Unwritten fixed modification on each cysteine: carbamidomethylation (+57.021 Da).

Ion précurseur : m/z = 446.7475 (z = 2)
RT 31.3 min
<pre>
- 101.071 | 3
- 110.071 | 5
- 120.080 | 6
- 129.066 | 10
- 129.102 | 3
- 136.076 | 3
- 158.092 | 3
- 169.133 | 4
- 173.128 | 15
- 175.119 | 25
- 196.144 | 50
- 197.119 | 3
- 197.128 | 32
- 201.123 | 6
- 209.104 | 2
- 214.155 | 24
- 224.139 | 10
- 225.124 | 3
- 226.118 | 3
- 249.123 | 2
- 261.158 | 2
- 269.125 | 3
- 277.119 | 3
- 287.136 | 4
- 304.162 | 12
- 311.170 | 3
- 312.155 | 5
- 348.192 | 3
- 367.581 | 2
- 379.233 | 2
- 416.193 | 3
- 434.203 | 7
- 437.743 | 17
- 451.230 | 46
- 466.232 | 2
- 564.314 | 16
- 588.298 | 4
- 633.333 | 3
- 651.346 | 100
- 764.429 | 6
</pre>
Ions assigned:
ion	m/z
y1 +R	175.12
y2 +E	304.16
y3 +F	451.23
y4 +L	564.31
y5 +S	651.35
y6 +I	764.43
y1-NH3	158.09
y2-NH3	287.14
y3-NH3	434.20
y5-H2O	633.33
b2-H2O	224.14
b2-NH3	225.12
b3-H2O	311.17
b3-NH3	312.16
a1	101.07
a2	214.16
prec-H2O^2+	437.74
IS-CO internal	173.13
IS internal	201.12
FE-CO internal	249.12
LF internal	261.16
FE internal	277.12
SLF internal	348.19
imm(F)	120.08
Peptide call: QISLFER
Conf.: almost certain, 99%
Alternative assignments: nothing close
Bonds covered: 6 of 6 | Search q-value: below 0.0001 | Species: Flavobacterium johnsoniae | Neutral mass: 891.480 Da

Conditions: Organism: Flavobacterium johnsoniae UW101. Recorded for this sample: strain: UW101; extract: SDS-PAGE gel bands, trypsin digest. Proteins were digested with trypsin. Source instrument: Orbitrap Fusion Lumos.